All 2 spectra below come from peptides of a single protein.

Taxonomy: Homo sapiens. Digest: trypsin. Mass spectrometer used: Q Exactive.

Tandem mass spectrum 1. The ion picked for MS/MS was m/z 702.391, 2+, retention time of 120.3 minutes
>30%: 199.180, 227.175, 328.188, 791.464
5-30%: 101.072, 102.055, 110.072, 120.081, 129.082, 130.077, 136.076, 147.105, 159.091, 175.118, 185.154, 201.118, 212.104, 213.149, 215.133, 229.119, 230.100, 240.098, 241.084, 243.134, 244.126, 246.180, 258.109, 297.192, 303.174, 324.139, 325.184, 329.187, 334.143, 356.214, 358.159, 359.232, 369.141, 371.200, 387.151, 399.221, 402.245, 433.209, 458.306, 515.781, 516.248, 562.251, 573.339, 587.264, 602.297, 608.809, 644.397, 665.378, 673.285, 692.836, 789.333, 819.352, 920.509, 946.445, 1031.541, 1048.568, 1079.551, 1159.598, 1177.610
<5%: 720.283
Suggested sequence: LLEQEFADVIVK
Posterior probability: 99%
Other candidates: none close
Matched peaks:
m/z 101.072: Q immonium
m/z 102.055: E immonium
m/z 120.081: F immonium
m/z 199.180: a(2)
m/z 227.175: b(2)
m/z 246.180: y(2)
m/z 328.188: int. DVI
m/z 356.214: b(3)
m/z 369.141: int. EQE-H2O
m/z 387.151: int. EQE
m/z 399.221: int. ADVI
m/z 433.209: int. FADV
m/z 515.781: y(9)-H2O++
m/z 644.397: y(6)
m/z 791.464: y(7)
m/z 920.509: y(8)
m/z 946.445: b(8)
m/z 1031.541: y(9)-NH3
m/z 1048.568: y(9)
m/z 1159.598: y(10)-H2O
m/z 1177.610: y(10)

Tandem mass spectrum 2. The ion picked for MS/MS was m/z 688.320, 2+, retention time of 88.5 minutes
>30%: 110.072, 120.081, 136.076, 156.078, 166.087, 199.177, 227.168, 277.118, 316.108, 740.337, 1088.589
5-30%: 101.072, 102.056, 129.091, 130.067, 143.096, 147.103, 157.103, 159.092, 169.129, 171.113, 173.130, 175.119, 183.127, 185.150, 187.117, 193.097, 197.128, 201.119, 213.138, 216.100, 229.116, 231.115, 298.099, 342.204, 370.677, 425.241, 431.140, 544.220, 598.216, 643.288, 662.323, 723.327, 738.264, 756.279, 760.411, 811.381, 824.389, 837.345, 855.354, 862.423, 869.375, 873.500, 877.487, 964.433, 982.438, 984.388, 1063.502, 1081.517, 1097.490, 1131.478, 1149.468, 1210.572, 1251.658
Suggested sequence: LLDEDHTGTVEF
Posterior probability: 99%
Other candidates: none close
Matched peaks:
m/z 102.056: E immonium
m/z 110.072: H immonium
m/z 120.081: F immonium
m/z 166.087: y(1)
m/z 199.177: a(2)
m/z 277.118: y(2)-H2O
m/z 342.204: b(3)
m/z 723.327: b(6)
m/z 824.389: b(7)
m/z 964.433: b(9)-H2O
m/z 982.438: b(9)
m/z 1063.502: b(10)-H2O
m/z 1081.517: b(10)
m/z 1131.478: y(10)-H2O
m/z 1149.468: y(10)
m/z 1210.572: b(11)

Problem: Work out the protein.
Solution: Cornulin (CRNN, Q9UBG3).

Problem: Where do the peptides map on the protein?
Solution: LLEQEFADVIVK (36-47), LLDEDHTGTVEF (60-71).

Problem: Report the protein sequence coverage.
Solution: Of the 495 residues in the protein, the peptides cover 24, or 5%.